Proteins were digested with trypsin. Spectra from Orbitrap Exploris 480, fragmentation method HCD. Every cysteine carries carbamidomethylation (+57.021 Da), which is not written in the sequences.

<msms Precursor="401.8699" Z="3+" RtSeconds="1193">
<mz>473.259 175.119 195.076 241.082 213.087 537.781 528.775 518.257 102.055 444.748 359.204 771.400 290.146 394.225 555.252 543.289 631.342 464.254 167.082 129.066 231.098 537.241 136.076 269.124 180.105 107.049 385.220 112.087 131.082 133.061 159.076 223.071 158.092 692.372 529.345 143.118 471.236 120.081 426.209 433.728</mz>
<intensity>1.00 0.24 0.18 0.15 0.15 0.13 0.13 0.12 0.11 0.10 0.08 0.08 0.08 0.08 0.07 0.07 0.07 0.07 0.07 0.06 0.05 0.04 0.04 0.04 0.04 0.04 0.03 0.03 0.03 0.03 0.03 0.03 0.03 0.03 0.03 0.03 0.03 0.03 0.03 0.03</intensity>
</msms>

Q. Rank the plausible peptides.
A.
* EEGTRLDLDR [0.99]

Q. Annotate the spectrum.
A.
  473.259 y8^2
  175.119 y1
  241.082 b2-H2O
  537.781 y9^2
  528.775 y9-H2O^2
  518.257 y4
  102.055 a1
  444.748 y7^2
  290.146 y2
  394.225 y6^2
  555.252 b5-H2O
  631.342 y5
  464.254 y8-H2O^2
  231.098 a2
  385.220 y3-H2O
  112.087 imm R-NH3
  131.082 int(GT-CO)
  159.076 int(GT)
  158.092 y1-NH3

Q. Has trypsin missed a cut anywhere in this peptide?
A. 1 skipped, after R5.

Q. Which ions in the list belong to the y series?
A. y1, y2, y4, y5, y6, y7, y8 and y9.

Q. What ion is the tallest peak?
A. The ion observed at m/z 473.259 is y8^2. It represents the last 8 residues (GTRLDLDR), charge 2+.